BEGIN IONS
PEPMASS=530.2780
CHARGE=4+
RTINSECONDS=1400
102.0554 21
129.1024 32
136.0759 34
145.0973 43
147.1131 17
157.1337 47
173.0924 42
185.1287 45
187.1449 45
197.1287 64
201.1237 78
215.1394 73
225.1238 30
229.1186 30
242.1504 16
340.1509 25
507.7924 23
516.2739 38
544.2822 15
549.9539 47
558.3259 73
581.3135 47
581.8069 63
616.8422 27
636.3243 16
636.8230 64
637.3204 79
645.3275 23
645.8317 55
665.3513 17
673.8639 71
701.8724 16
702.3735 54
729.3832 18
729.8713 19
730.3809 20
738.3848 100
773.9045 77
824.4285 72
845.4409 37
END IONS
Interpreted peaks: 147.1131 -> y1 +K, 558.3259 -> y5, 507.7924 -> y9^2, 616.8422 -> y11^2 +AF, 673.8639 -> y12^2 +N, 738.3848 -> y13^2 +E, 773.9045 -> y14^2 +A, 516.2739 -> y14^3, 824.4285 -> y15^2 +T, 549.9539 -> y15^3, 645.3275 -> b12^2, 129.1024 -> y1-H2O, 665.3513 -> y12-NH3^2, 729.3832 -> y13-H2O^2, 729.8713 -> y13-NH3^2, 225.1238 -> b2-H2O, 340.1509 -> b3-H2O, 636.3243 -> b12-H2O^2, 102.0554 -> a1, 215.1394 -> a2, 145.0973 -> TA-CO internal, 173.0924 -> TA internal, 201.1237 -> LD-CO internal, 229.1186 -> LD internal
Top hit: ELDLTAENAFGKRDPSQVK - 0.99
Elemental formula: C91H148N26O32 | Calculated mass: 2117.0753 Da | Precursor error: +3.6 ppm | Bond coverage: 9 of 18 | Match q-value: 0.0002 | Species: Methanococcus maripaludis | Observed mass: 2117.083 Da

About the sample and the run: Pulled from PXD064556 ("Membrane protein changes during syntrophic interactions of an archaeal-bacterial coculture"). Species listed for the study: Nitratidesulfovibrio vulgaris str. Hildenborough and Methanococcus maripaludis S2. Peptides were produced with trypsin as the protease. Fragment spectra were generated by HCD and measured on Orbitrap Exploris 480.